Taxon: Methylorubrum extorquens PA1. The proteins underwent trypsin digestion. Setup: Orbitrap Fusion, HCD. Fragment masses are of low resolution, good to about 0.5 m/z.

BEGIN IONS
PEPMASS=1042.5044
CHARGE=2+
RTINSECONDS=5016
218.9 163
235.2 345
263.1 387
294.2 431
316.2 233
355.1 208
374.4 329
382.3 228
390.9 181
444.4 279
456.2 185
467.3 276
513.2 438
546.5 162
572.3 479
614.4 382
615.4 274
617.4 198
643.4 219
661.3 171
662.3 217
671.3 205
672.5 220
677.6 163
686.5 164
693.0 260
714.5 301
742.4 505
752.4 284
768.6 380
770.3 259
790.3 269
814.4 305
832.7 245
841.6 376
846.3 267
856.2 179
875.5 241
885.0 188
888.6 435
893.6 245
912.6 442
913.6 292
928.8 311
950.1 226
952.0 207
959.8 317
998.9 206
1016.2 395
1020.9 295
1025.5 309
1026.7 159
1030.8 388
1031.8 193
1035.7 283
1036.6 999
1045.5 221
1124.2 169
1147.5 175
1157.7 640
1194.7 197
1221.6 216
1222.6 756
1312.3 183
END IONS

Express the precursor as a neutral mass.
2082.994 Da, calculated as (m/z − 1.00728) × 2.

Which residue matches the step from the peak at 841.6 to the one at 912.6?
The gap comes to 71.0. The residue that fits is alanine (A), residue mass 71.0.

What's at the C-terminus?
Lysine, i.e. K.

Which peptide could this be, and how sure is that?
DFVSDNGQPVLAVAVYDM(ox)K 0.99

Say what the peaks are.
a2 (235.2) | b2 (263.1) | y2 (294.2) | y9^2 (513.2) | y4 (572.3) | b6-NH3 (661.3) | y5 (671.3) | y6 (742.4) | y7 (841.6) | b8-NH3 (846.3) | y8 (912.6) | y8+i (913.6) | y9 (1025.5) | y9+i (1026.7) | y11 (1221.6)

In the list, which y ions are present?
y2, y4, y5, y6, y7, y8, y9 and y11.

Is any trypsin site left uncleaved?
It has none.